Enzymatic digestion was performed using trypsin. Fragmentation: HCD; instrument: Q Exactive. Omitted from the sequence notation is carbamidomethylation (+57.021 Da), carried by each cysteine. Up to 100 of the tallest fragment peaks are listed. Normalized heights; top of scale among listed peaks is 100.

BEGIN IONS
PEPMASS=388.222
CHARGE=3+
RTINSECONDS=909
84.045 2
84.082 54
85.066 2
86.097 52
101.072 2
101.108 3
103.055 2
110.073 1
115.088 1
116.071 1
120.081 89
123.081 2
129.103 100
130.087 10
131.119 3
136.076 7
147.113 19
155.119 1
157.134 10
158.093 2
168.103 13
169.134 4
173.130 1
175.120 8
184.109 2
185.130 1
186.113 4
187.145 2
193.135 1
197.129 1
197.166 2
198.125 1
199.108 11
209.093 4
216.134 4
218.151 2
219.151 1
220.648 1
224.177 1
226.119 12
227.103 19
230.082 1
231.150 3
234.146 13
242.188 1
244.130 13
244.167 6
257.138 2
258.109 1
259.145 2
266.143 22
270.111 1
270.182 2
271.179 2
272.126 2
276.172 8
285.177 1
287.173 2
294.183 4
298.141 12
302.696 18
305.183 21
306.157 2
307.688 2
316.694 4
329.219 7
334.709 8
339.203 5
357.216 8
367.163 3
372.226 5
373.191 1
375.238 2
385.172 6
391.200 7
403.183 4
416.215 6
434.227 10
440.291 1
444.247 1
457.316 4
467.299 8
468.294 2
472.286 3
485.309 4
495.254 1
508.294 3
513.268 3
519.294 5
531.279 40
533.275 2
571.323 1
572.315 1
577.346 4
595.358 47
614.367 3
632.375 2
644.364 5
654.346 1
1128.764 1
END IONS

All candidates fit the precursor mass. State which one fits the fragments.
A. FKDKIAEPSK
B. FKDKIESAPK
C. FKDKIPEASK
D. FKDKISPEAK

Option C. b and y ions matched in the spectrum: 12 for A, 12 for B, 14 for C and 12 for D.

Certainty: 99%
Labelled peaks: 147.113 [y1], 234.146 [y2], 305.183 [y3], 434.227 [y4], 531.279 [y5], 266.143 [y5(2+)], 644.364 [y6], 444.247 [y8(2+)], 508.294 [y9(2+)], 276.172 [b2], 391.200 [b3], 519.294 [b4], 632.375 [b5], 316.694 [b5(2+)], 129.103 [y1-H2O], 130.087 [y1-NH3], 216.134 [y2-H2O], 287.173 [y3-H2O], 416.215 [y4-H2O], 513.268 [y5-H2O], 257.138 [y5-H2O(2+)], 259.145 [b2-NH3], 373.191 [b3-H2O], 614.367 [b5-H2O], 307.688 [b5-H2O(2+)], 199.108 [PE-CO internal], 209.093 [PE-H2O internal], 227.103 [PE internal], 242.188 [KI internal], 244.130 [KD internal], 298.141 [PEA internal], 357.216 [DKI internal], 372.226 [KDK internal], 385.172 [PEAS internal], 485.309 [KDKI internal], 84.045 [E-H2O immonium], 84.082 [K-NH3 immonium], 86.097 [L/I immonium], 101.108 [K immonium], 120.081 [F immonium]